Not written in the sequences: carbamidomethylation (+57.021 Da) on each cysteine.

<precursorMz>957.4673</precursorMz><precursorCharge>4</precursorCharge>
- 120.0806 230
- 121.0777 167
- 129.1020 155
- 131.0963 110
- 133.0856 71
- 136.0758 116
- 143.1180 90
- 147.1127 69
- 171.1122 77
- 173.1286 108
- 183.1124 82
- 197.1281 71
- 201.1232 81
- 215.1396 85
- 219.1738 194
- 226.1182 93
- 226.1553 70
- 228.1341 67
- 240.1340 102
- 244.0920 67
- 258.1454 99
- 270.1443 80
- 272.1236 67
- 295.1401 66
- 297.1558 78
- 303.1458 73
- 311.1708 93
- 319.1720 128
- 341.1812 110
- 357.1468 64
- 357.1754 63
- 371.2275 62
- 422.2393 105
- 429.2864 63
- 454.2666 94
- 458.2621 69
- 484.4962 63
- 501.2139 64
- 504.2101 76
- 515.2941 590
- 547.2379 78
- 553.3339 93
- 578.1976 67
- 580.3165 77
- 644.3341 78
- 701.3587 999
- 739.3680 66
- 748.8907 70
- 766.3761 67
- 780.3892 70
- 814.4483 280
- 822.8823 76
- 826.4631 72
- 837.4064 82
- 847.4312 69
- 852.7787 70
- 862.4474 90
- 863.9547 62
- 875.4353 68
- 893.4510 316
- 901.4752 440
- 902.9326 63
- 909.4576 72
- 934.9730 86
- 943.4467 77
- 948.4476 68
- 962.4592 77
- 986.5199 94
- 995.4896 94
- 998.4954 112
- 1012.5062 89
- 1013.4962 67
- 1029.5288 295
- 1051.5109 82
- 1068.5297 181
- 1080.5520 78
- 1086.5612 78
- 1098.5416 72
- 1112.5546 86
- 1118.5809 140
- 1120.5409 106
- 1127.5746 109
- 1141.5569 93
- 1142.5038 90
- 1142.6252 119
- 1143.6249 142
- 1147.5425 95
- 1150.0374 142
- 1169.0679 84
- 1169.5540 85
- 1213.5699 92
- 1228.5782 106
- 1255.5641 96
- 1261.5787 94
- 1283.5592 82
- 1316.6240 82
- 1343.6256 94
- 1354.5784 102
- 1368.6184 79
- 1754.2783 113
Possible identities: no confident match
Neutral mass: 3825.840 Da

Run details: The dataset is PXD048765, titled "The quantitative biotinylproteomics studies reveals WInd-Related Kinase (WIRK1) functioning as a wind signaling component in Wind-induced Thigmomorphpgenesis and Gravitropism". The origin of the sample is Arabidopsis thaliana. Spectrometer: Orbitrap Fusion Lumos.